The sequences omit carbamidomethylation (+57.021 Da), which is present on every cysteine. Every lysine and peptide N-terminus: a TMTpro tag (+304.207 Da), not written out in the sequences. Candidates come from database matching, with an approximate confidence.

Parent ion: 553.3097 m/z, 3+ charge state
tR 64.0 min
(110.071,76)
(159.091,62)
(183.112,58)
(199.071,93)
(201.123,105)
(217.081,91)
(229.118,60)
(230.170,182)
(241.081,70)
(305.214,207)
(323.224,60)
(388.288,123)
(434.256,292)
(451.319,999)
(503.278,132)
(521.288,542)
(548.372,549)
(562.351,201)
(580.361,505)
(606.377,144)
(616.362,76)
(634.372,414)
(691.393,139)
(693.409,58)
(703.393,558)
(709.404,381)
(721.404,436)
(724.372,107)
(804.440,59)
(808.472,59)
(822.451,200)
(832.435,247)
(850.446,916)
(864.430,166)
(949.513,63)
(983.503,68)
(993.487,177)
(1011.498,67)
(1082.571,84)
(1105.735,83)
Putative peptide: ESLSEVEEK
Estimated probability: 99%
Modifications: only the fixed ones | Theoretical neutral mass: 1656.9067 Da | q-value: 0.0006 | From protein: Leucine-rich repeat flightless-interacting protein 2 (Lrrfip2, Q91WK0) | Location: 129-137 | Precursor neutral mass: 1656.907 Da | Order not fixed by the main ion series: none
Fragment matches:
183.112  internal SL-18
199.071  internal SE-18
201.123  internal SL
217.081  internal SE
229.118  internal EV
305.214  intact tag
434.256  b(1)
451.319  y(1)
503.278  b(2)-18
521.288  b(2)
562.351  y(2)-18
580.361  y(2)
606.377  a(3)
616.362  b(3)-18
634.372  b(3)
691.393  y(3)-18
693.409  a(4)
703.393  b(4)-18
709.404  y(3)
721.404  b(4)
808.472  y(4)
822.451  a(5)
832.435  b(5)-18
850.446  b(5)
949.513  b(6)

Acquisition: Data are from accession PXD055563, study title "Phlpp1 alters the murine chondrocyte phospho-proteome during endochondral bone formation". Taxonomy: Mus musculus. Recorded for this sample: material: chondrocytes; extract: total protein (unenriched); fraction: 01. The protease here was trypsin. Acquisition instrument: Orbitrap Fusion Lumos.